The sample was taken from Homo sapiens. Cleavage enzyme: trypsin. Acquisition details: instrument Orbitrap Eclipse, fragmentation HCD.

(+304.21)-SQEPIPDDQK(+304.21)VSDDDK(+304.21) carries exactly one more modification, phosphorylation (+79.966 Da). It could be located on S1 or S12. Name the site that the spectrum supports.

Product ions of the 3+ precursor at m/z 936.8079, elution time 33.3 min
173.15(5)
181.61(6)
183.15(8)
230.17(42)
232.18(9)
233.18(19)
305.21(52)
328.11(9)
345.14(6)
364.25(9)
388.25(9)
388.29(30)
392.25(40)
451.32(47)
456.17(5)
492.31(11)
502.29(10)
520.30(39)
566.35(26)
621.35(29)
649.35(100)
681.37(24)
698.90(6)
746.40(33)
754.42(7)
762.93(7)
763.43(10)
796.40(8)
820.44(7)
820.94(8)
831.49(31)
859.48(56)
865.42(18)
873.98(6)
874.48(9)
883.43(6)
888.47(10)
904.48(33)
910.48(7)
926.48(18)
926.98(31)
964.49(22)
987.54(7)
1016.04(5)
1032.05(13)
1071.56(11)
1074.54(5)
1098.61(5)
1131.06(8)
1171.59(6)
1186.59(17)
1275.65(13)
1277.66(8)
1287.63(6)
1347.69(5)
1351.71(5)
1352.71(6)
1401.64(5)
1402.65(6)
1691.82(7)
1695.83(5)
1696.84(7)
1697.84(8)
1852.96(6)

It sits on S12: (+304.21)-SQEPIPDDQK(+304.21)VS(+79.97)DDDK(+304.21). Take b1+ at 392.25, b3+ at 649.35 and b5+ at 859.48: this evidence fits S12 and not S1.

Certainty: secure
Ions assigned: b3+ at 649.35 | b5+ at 859.48 | intact tag at 305.21 | y1+ at 451.32 | b1+ at 392.25 | b2+ at 520.30 | b4+ at 746.40 | y11-H3PO4++ 13C at 926.98 | a5+ at 831.49 | a3+ at 621.35 | y2+ at 566.35 | y3+ at 681.37 | y6-H3PO4+ at 964.49 | y5-H3PO4+ at 865.42 | y11-H3PO4++ at 926.48 | b8+ at 1186.59 | a2+ at 492.31 | b7+ at 1071.56 | b2-H2O+ at 502.29 | int. PDDQK(+304.21) at 888.47 | y8-H3PO4++ 13C at 763.43 | a1+ at 364.25 | b10++ 13C at 874.48 | int. PDD at 328.11 | y4+ at 796.40 | y9-H3PO4++ 13C at 820.94 | int. PDDQK(+304.21)V at 987.54 | y8-H3PO4++ at 762.93 | y9-H3PO4++ at 820.44 | b10++ at 873.98 | y7-H3PO4++ at 698.90 | int. PDDQ at 456.17